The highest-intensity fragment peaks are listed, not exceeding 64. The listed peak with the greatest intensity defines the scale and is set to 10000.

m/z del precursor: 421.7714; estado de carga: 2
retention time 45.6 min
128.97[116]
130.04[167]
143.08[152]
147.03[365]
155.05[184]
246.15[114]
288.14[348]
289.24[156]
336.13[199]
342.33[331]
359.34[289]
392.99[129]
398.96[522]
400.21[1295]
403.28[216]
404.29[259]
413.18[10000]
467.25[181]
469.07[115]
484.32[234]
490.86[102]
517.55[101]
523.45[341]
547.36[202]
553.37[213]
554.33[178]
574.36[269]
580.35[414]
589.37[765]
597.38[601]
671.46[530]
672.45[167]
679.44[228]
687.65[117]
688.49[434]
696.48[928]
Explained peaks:
147.03	y(1)
342.33	y(3)-NH3
359.34	y(3)
413.18	prec-H2O++
484.32	b(4)
580.35	b(5)-NH3
589.37	y(5)
597.38	b(5)
671.46	y(6)-NH3
672.45	y(6)-NH3 13C
679.44	b(6)-NH3
688.49	y(6)
696.48	b(6)
Potential peptides:
  [Delta:H(2)C(2)]-KVTELVK | 0.90
Mods: an acetaldehyde adduct on the N-terminus; Monoisotopic mass: 841.5273 Da; Precursor mass error: +1.1 ppm; Explained intensity: 73%; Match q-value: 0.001; Order taken from the database: T3-E4

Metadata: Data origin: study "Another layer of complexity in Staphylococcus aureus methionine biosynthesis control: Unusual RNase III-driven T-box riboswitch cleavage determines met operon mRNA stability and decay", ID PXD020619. The sample under study is from Staphylococcus aureus subsp. aureus str. Newman. Proteins were digested with trypsin. Fragmentation type: CID. Fragment tolerance: 0.5 m/z.